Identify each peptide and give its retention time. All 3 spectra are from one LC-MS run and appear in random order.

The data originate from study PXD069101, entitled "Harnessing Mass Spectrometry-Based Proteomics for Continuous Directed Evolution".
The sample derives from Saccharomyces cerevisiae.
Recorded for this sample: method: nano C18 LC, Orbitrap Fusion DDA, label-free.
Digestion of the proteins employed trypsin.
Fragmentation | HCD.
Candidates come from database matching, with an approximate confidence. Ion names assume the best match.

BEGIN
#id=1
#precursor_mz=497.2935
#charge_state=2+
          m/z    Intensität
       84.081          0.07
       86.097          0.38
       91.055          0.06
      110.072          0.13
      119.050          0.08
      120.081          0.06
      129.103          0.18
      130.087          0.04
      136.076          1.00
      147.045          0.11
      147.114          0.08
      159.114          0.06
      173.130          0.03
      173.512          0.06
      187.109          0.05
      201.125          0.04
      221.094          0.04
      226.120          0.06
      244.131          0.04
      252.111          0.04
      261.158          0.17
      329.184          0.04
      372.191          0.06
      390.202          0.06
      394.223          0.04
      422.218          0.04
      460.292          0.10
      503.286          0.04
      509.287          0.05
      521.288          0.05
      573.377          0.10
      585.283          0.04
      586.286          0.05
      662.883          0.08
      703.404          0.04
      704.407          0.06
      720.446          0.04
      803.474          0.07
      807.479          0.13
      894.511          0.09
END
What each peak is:
  460.292 y4
  573.377 y5
  720.446 y6
  807.479 y7
  894.511 y8
  187.109 b2
  159.114 a2
  86.097 imm(L/I)
  120.081 imm(F)
First choice: VSSFLTALR 0.99
RT (min): 20.4

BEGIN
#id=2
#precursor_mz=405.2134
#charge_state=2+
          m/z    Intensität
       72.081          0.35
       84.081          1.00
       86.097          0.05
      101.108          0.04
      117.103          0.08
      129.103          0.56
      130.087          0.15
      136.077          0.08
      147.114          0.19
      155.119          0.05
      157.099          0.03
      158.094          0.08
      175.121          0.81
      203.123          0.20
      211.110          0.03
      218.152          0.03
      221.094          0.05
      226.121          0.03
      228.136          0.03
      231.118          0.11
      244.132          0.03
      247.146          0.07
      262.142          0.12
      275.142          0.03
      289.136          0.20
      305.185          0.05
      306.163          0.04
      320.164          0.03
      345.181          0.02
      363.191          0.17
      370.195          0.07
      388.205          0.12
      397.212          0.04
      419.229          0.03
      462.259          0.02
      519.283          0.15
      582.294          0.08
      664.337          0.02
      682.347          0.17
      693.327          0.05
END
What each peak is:
  147.114 y1
  218.152 y2
  305.185 y3
  419.229 y4
  582.294 y5
  228.136 b2
  129.103 y1-H2O
  130.087 y1-NH3
  693.327 y6-NH3
  211.110 b2-NH3
  72.081 imm(V)
  84.081 imm(K-NH3)
  101.108 imm(K)
  136.077 imm(Y)
First choice: VQYNSAK 0.99
Another precursor seems to contribute: KYGVTDK, 2+, precursor 405.72. Ions: y2 262.142, y3 363.191, y4 462.259, y5 519.283, b6 664.337, y6 682.347
RT (min): 7.0

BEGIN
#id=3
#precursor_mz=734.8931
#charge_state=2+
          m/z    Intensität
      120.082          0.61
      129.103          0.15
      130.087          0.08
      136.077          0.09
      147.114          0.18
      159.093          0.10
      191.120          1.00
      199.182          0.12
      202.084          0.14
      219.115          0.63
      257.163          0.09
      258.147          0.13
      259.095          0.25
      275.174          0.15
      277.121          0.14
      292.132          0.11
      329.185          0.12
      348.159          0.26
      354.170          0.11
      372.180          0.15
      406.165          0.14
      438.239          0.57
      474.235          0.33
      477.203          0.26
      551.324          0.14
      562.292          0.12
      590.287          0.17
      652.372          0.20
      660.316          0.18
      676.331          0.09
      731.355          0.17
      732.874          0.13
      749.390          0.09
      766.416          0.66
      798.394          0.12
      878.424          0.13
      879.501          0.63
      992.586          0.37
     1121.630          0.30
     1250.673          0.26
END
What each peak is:
  147.114 y1
  275.174 y2
  438.239 y3
  551.324 y4
  652.372 y5
  766.416 y6
  879.501 y7
  992.586 y8
  1121.630 y9
  1250.673 y10
  219.115 b2
  348.159 b3
  477.203 b4
  590.287 b5
  129.103 y1-H2O
  130.087 y1-NH3
  257.163 y2-H2O
  258.147 y2-NH3
  749.390 y6-NH3
  191.120 a2
  562.292 a5
  259.095 EE internal
  277.121 FE internal
  292.132 YQ internal
  329.185 INT internal
  354.170 EEL-H2O internal
  372.180 EEL internal
  406.165 FEE internal
  120.082 imm(F)
  136.077 imm(Y)
First choice: AFEELINTIYQK 0.99
RT (min): 24.7